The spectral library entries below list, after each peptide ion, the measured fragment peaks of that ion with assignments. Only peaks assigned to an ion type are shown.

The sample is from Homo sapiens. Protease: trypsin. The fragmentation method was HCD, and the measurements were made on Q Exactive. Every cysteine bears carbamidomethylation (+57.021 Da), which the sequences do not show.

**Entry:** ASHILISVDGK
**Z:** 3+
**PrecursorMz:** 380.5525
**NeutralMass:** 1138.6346
(110.072, 76) [imm. H]
(129.103, 81) [y(1)-H2O+]
(130.087, 36) [y(1)-NH3+]
(147.113, 49) [y(1)+]
(186.124, 15) [y(2)-H2O+]
(187.108, 23) [y(2)-NH3+]
(204.135, 100) [y(2)+]
(278.125, 15) [b(3)-H2O+]
(296.136, 78) [b(3)+]
(301.151, 11) [y(3)-H2O+]
(319.162, 81) [y(3)+]
(338.183, 14) [internal-SHI]
(409.220, 70) [b(4)+]
(418.231, 19) [y(4)+]
(494.310, 11) [a(5)+]
(505.263, 66) [y(5)+]
(522.306, 41) [b(5)+]
$$$$
Assignment confidence: firm, 99%

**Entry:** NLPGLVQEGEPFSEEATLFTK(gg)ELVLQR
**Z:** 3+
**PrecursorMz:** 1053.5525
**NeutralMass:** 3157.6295
(102.056, 7) [imm. E]
(120.081, 13) [imm. F]
(155.082, 39) [internal-PG]
(175.119, 41) [y(1)+]
(187.072, 6) [internal-EG]
(199.072, 5) [internal-SE-H2O]
(200.140, 100) [a(2)+]
(217.082, 7) [internal-SE]
(217.134, 13) [internal-PF-CO]
(228.135, 33) [b(2)+]
(245.129, 8) [internal-PF]
(258.109, 5) [internal-QE]
(259.093, 5) [internal-EE]
(268.166, 67) [internal-LPG]
(284.124, 9) [internal-GEP]
(303.178, 32) [y(2)+]
(314.150, 7) [internal-PFS-H2O]
(325.188, 12) [b(3)+]
(332.161, 9) [internal-PFS]
(346.124, 8) [internal-SEE]
(365.183, 8) [b(4)-NH3+]
(367.235, 40) [internal-PGLV]
(382.209, 11) [b(4)+]
(416.263, 76) [y(3)+]
(461.205, 9) [internal-EPFS]
(467.299, 8) [a(5)+]
(478.267, 13) [b(5)-NH3+]
(495.294, 32) [b(5)+]
(500.303, 5) [y(7)++]
(515.332, 45) [y(4)+]
(550.827, 13) [y(8)++]
(577.337, 5) [b(6)-NH3+]
(590.248, 20) [internal-PFSEE]
(594.363, 12) [b(6)+]
(624.334, 16) [internal-PGLVQE]
(628.416, 29) [y(5)+]
(661.285, 10) [internal-PFSEEA]
(757.459, 38) [y(6)+]
(999.598, 25) [y(7)+]
(1037.527, 8) [b(10)+]
(1061.568, 12) [y(17)++]
(1100.646, 44) [y(8)+]
(1247.715, 56) [y(9)+]
(1274.642, 8) [y(21)-NH3++]
(1360.800, 17) [y(10)+]
(1461.849, 15) [y(11)+]
(1532.885, 9) [y(12)+]
$$$$
Assignment confidence: firm, 99%

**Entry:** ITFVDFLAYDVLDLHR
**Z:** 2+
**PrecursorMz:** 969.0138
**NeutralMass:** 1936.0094
(110.072, 14) [imm. H]
(120.081, 100) [imm. F]
(136.076, 13) [imm. Y]
(175.119, 39) [y(1)+]
(187.144, 21) [a(2)+]
(197.129, 34) [b(2)-H2O+]
(201.123, 5) [internal-LD-CO]
(213.160, 4) [internal-VL]
(215.139, 25) [b(2)+]
(219.150, 29) [internal-FV-CO]
(221.129, 12) [internal-TF-CO]
(229.119, 4) [internal-LD]
(231.113, 6) [internal-TF-H2O]
(233.165, 7) [internal-FL-CO]
(235.108, 6) [internal-AY]
(247.145, 14) [internal-FV]
(249.124, 23) [internal-TF]
(251.150, 4) [internal-LH]
(261.161, 9) [internal-FL]
(263.103, 13) [internal-DF]
(312.178, 16) [y(2)+]
(332.196, 4) [internal-FLA]
(344.198, 67) [b(3)-H2O+]
(348.192, 8) [internal-TFV]
(362.172, 37) [internal-FVD]
(362.208, 15) [b(3)+]
(376.187, 18) [internal-DFL]
(425.263, 46) [y(3)+]
(433.282, 8) [a(4)+]
(447.225, 7) [internal-DFLA]
(461.278, 4) [b(4)+]
(463.220, 13) [internal-TFVD]
(523.260, 4) [y(4)-NH3+]
(540.289, 18) [y(4)+]
(558.295, 8) [b(5)-H2O+]
(576.303, 6) [b(5)+]
(653.376, 14) [y(5)+]
(705.363, 8) [b(6)-H2O+]
(723.373, 7) [b(6)+]
(752.444, 34) [y(6)+]
(867.469, 28) [y(7)+]
(1030.535, 48) [y(8)+]
(1101.572, 63) [y(9)+]
(1214.657, 28) [y(10)+]
(1361.724, 14) [y(11)+]
(1476.750, 15) [y(12)+]
(1575.816, 4) [y(13)+]
$$$$
Assignment confidence: firm, 99%